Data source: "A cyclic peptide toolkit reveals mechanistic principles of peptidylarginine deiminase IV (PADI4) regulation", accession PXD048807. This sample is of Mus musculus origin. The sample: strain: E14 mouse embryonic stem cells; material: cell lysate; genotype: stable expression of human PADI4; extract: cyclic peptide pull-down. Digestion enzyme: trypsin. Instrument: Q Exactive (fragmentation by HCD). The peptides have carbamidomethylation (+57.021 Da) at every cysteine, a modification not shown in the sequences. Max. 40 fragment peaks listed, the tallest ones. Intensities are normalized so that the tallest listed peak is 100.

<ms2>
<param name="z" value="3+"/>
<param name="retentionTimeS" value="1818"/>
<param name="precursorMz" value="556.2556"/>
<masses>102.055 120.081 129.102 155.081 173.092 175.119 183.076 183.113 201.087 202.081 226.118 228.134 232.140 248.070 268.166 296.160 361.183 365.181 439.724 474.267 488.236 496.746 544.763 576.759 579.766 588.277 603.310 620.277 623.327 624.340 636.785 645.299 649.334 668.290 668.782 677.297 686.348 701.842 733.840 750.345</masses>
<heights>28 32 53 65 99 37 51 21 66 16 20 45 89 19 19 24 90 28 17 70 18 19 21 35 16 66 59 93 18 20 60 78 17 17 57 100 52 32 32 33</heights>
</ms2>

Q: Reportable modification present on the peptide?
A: Reportable modification: yes; oxidation on M9.

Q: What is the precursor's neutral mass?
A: It comes to 1665.745 Da, via (m/z − 1.00728) × 3.

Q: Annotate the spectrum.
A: 102.055 [a1+], 173.092 [a2+], 175.119 [y1+], 183.076 [b2-H2O+], 201.087 [b2+], 202.081 [int. NS], 228.134 [int. LN], 232.140 [y2+], 248.070 [int. SC], 296.160 [b3-H2O+], 361.183 [y3+], 439.724 [y7++], 474.267 [y4+], 488.236 [y8-NH3++], 496.746 [y8++], 544.763 [y9-CH4SO++], 576.759 [y9++], 588.277 [y10-CH4SO++], 603.310 [y5+], 620.277 [y10++], 645.299 [y11-CH4SO++], 668.290 [y11-H2O++], 668.782 [y11-NH3++], 677.297 [y11++], 686.348 [y6-CH4SO+], 701.842 [y12-CH4SO++], 733.840 [y12++], 750.345 [y6+]

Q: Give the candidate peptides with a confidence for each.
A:
1) EALNSCNKM[Oxidation]EIEGR (prob. 99%)

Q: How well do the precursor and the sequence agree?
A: The m/z should be 556.2556 in theory, so the error is -0.1 ppm.